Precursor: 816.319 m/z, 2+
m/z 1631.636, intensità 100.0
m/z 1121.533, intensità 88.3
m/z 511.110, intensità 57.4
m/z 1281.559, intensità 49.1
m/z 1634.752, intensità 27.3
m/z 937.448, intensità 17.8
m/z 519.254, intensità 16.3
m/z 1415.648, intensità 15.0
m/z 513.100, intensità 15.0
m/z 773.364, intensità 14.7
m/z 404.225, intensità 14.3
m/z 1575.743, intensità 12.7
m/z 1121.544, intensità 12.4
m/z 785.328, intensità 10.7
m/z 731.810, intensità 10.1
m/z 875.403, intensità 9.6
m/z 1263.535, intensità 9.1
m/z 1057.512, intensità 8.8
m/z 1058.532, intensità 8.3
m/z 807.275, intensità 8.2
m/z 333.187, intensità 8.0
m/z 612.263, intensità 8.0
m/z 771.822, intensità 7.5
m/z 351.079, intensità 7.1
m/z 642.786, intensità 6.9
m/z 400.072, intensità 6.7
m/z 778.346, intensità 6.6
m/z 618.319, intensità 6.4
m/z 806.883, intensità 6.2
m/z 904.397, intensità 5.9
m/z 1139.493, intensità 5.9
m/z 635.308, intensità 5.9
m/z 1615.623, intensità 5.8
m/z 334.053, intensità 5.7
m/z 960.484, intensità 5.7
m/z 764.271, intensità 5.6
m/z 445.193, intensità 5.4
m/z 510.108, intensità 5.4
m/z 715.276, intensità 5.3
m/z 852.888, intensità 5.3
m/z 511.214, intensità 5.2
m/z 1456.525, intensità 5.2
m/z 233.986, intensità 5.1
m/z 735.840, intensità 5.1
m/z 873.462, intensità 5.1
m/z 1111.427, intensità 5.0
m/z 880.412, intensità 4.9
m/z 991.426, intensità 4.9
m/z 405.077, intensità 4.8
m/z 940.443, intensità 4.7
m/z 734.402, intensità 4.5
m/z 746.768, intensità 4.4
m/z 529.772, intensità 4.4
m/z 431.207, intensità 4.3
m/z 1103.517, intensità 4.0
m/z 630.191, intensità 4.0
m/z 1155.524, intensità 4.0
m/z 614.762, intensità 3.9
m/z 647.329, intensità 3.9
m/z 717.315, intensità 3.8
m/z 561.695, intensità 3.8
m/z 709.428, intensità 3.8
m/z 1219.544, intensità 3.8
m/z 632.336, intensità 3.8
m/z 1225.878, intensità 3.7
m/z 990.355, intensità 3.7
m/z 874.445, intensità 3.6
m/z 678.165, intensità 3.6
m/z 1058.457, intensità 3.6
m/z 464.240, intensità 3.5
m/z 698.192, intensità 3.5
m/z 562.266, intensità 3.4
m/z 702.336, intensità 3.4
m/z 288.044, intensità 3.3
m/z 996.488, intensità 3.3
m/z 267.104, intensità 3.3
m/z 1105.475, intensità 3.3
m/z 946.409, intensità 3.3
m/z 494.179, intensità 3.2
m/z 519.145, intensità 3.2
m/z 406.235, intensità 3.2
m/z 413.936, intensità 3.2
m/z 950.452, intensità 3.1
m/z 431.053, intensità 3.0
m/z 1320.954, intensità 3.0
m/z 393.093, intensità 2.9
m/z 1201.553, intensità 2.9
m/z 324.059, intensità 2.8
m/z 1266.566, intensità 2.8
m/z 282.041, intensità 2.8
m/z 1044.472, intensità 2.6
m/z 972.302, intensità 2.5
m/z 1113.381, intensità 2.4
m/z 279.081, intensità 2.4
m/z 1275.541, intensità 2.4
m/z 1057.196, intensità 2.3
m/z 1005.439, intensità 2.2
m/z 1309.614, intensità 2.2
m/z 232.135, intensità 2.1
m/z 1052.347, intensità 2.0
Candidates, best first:
1. C[+119.0041]QC[+57.0215]PSGM[+15.9949]TLDATGR 85%
Modifications: cysteinylation on C1, carbamidomethylation on C3 and oxidation on M7; Theoretical neutral mass: 1630.6208 Da; Share of listed intensity explained: 46%; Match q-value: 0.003; Neutral mass: 1630.623 Da
Ion assignments:
y3	333.187
y4	404.225
y5	519.254
y6	632.336
y8	880.412
y9	937.448
y11	1121.533
y12	1281.559
b2	351.079
b3	511.110
b9	1113.381
y11-H2O	1103.517
y12-H2O	1263.535
b2-NH3	334.053
b5-NH3	678.165
precursor	1631.636

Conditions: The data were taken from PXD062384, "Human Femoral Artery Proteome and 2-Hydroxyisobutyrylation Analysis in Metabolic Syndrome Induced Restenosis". Organism(s): Homo sapiens. The protease here was trypsin. Acquired on timsTOF Pro. Fragment peaks have been charge-reduced to 1+ wherever their charge could be determined.